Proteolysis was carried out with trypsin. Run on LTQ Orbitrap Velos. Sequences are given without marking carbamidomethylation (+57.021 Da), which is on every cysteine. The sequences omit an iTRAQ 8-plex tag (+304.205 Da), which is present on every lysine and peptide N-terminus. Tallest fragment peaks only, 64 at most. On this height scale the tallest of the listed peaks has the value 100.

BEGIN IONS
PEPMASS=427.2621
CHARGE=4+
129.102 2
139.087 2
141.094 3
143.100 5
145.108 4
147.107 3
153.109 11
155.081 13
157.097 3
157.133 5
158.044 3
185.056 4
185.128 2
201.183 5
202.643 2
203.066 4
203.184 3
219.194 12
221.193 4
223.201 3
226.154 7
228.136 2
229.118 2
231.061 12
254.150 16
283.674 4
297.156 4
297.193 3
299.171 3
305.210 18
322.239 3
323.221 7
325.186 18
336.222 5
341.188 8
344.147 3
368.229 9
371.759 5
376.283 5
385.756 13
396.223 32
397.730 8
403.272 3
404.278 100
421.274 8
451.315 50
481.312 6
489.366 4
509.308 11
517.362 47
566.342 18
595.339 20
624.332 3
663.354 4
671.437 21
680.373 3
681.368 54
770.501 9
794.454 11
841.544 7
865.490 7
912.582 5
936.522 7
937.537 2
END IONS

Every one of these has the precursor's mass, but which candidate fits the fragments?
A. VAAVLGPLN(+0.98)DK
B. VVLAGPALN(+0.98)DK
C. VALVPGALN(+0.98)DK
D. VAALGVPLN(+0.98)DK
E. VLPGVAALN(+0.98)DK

E

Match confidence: 0.99
What each peak is: 451.32 -> y1 | 566.34 -> y2 | 283.67 -> y2++ | 681.37 -> y3 | 341.19 -> y3++ | 794.45 -> y4 | 397.73 -> y4++ | 865.49 -> y5 | 936.52 -> y6 | 595.34 -> y9++ | 404.28 -> b1 | 517.36 -> b2 | 671.44 -> b4 | 770.50 -> b5 | 841.54 -> b6 | 912.58 -> b7 | 663.35 -> y3-H2O | 376.28 -> a1 | 489.37 -> a2 | 129.10 -> internal GV-CO | 155.08 -> internal PG | 157.10 -> internal GV | 157.13 -> internal AL-CO | 185.13 -> internal AL | 203.07 -> internal N(+0.98)D-CO | 229.12 -> internal LN(+0.98) | 231.06 -> internal N(+0.98)D | 254.15 -> internal PGV | 299.17 -> internal GVAA | 325.19 -> internal PGVA | 396.22 -> internal PGVAA | 509.31 -> internal PGVAAL | 305.21 -> intact tag